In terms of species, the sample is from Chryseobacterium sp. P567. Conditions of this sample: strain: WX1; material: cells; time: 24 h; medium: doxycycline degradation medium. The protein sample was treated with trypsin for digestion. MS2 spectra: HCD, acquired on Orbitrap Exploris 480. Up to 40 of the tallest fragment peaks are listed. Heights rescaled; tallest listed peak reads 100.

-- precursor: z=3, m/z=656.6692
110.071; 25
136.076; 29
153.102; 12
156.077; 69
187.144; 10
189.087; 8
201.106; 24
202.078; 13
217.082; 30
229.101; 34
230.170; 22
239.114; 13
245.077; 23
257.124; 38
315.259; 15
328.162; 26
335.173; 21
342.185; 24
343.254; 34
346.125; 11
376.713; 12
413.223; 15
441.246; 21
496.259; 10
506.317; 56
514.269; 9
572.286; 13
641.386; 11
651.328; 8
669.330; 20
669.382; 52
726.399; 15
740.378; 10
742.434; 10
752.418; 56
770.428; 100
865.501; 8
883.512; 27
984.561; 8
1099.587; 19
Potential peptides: {"(tmt)-IYYTLTDEAPMLATH": "99%"}
Error: -2.8 ppm; Share of listed intensity explained: 90%; Bonds covered: 14 of 14; Observed mass: 1966.986 Da; Peptide ends: one end was not made by the enzyme
Explained peaks: 156.08 -> y1 +H, 257.12 -> y2 +T, 328.16 -> y3 +A, 441.25 -> y4 +L, 572.29 -> y5 +M, 335.17 -> y6++ +P, 740.38 -> y7 +A, 343.25 -> b1 +(tmt)-I, 506.32 -> b2 +Y, 669.38 -> b3 +Y, 770.43 -> b4 +T, 883.51 -> b5 +L, 984.56 -> b6 +T, 1099.59 -> b7 +D, 239.11 -> y2-H2O, 651.33 -> y6-H2O, 752.42 -> b4-H2O, 865.50 -> b5-H2O, 315.26 -> a1, 641.39 -> a3, 742.43 -> a4, 189.09 -> int TD-CO, 201.11 -> int PM-CO, 217.08 -> int TD, 229.10 -> int PM, 245.08 -> int DE, 342.19 -> int PML, 346.13 -> int TDE, 413.22 -> int APML, 514.27 -> int PMLAT, 110.07 -> imm H, 136.08 -> imm Y, 230.17 -> whole tag